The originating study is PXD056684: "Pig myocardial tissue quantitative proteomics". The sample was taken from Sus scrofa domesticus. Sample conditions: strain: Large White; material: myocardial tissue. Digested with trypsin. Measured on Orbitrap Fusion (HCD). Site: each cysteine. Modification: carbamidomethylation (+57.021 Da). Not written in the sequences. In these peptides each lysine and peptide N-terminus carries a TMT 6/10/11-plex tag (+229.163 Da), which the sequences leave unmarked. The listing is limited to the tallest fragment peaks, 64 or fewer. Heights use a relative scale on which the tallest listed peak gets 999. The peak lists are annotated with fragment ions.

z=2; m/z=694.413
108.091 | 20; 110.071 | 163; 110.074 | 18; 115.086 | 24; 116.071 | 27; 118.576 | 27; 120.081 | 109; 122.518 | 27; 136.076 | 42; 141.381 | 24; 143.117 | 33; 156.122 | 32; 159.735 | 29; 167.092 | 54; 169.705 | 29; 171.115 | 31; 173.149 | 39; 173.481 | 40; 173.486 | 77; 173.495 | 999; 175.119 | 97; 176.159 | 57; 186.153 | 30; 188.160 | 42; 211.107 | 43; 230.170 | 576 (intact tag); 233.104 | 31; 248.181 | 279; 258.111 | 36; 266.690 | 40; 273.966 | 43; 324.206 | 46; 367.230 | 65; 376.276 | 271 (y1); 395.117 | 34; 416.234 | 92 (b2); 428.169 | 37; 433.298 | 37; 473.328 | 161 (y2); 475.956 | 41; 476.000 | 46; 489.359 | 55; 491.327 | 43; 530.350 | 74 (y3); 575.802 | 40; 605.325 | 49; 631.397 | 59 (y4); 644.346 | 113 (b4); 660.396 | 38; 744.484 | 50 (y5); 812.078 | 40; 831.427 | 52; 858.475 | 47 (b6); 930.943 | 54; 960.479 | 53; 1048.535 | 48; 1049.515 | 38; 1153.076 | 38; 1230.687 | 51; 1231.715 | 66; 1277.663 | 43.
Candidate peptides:
  ADIDLTGPK - 99%
Monoisotopic mass: 1386.8124 Da
Intensity explained: 29%
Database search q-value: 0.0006